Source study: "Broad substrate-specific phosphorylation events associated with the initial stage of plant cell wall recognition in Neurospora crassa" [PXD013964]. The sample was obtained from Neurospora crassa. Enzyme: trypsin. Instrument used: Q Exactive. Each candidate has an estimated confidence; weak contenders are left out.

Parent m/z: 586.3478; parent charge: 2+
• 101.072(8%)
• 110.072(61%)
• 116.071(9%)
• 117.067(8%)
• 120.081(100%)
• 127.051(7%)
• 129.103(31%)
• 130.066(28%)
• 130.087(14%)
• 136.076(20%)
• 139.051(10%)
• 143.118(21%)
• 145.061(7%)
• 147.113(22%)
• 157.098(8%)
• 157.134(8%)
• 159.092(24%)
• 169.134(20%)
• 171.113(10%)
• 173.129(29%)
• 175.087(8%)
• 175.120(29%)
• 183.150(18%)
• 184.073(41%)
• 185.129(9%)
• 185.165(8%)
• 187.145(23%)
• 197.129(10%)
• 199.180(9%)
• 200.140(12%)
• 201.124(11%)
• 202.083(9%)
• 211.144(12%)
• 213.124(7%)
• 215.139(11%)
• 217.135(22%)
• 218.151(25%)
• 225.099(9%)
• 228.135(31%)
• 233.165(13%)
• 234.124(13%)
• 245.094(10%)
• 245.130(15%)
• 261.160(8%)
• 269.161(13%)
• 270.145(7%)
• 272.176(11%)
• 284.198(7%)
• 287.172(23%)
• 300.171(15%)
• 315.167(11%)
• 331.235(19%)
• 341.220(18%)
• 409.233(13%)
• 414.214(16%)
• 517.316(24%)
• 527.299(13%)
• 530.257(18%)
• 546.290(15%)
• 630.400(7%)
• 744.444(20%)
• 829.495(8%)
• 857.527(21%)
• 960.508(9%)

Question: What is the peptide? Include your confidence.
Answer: GSGLLNIWLAK
Reliability: 99%

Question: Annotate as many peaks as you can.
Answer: 117.07 is a2 | 127.05 is b2-H2O | 129.10 is y1-H2O | 130.09 is y1-NH3 | 145.06 is b2 | 147.11 is y1 | 159.09 is immonium W | 184.07 is b3-H2O | 200.14 is y2-H2O | 201.12 is y2-NH3 | 202.08 is b3 | 218.15 is y2 | 284.20 is internal GLL | 287.17 is a4 | 315.17 is b4 | 331.24 is y3 | 341.22 is internal LLN | 414.21 is internal NIW | 517.32 is y4 | 527.30 is internal LNIW | 630.40 is y5 | 744.44 is y6 | 857.53 is y7

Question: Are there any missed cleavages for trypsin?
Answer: It has none.

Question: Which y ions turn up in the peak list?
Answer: y1, y2, y3, y4, y5, y6 and y7.